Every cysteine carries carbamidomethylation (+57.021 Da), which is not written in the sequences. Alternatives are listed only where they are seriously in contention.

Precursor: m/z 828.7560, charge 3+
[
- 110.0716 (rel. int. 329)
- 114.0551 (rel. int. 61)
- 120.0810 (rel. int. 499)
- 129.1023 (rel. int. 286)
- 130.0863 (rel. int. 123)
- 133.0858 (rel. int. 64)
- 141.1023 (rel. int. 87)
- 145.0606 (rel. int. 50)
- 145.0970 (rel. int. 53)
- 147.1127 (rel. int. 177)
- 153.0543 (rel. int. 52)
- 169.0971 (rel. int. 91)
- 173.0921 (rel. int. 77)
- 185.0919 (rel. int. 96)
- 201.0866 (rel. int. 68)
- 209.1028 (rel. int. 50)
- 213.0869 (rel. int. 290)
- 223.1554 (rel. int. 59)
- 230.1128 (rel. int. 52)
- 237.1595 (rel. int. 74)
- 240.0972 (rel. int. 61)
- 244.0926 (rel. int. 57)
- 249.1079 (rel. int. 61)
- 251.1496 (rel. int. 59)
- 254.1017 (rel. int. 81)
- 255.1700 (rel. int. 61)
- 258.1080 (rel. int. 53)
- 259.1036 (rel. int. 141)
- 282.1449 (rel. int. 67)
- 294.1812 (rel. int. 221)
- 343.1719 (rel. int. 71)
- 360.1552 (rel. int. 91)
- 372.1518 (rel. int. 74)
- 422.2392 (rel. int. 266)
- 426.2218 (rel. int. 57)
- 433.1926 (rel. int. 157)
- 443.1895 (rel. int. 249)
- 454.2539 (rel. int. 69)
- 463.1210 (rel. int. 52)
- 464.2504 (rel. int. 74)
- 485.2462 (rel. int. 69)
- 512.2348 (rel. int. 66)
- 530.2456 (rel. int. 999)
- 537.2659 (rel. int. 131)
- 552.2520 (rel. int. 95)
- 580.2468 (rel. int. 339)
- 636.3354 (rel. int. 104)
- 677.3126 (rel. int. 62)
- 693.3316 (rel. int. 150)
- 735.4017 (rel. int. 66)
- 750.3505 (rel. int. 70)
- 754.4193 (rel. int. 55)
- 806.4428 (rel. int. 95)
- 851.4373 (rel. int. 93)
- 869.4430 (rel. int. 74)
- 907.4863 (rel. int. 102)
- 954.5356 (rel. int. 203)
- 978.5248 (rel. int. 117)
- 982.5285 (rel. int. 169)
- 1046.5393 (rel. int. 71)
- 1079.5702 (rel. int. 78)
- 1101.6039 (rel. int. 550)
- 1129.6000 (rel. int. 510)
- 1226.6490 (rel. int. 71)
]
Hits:
* [Acetyl]-ASGNAHIGKPAPDFTATAVVDGAFK, 0.99
PTMs: acetylation on the N-terminus; Molecular formula: C111H170N30O35; Calculated monoisotopic mass: 2483.2445 Da; Mass error: +0.7 ppm; Observed mass: 2483.246 Da; Order not shown by the fragments: K9-A11, P12-D13, G22-A23
Fragment matches:
* 110.0716 = imm H
* 114.0551 = b1
* 120.0810 = imm F
* 129.1023 = y1-H2O
* 130.0863 = y1-NH3
* 141.1023 = internal PA-CO
* 145.0606 = internal SG
* 147.1127 = y1
* 169.0971 = internal PA
* 173.0921 = a2
* 185.0919 = internal PD-CO
* 201.0866 = b2
* 209.1028 = internal AH
* 213.0869 = internal PD
* 223.1554 = internal HI-CO
* 230.1128 = a3
* 240.0972 = b3-H2O
* 244.0926 = internal DGA
* 251.1496 = internal HI
* 258.1080 = b3
* 259.1036 = internal SGN
* 294.1812 = y2
* 360.1552 = internal PDF
* 372.1518 = b4
* 422.2392 = y4
* 443.1895 = b5
* 537.2659 = y5
* 552.2520 = a6
* 580.2468 = b6
* 636.3354 = y6
* 693.3316 = b7
* 735.4017 = y7
* 750.3505 = b8
* 806.4428 = y8
* 907.4863 = y9
* 978.5248 = y10
* 1046.5393 = b11
* 1079.5702 = y11
* 1226.6490 = y12

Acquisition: Taxonomy: Rattus norvegicus. Experimental condition: method: nanoLC-MS/MS, data-dependent acquisition, label-free. Protein digestion was performed with trypsin.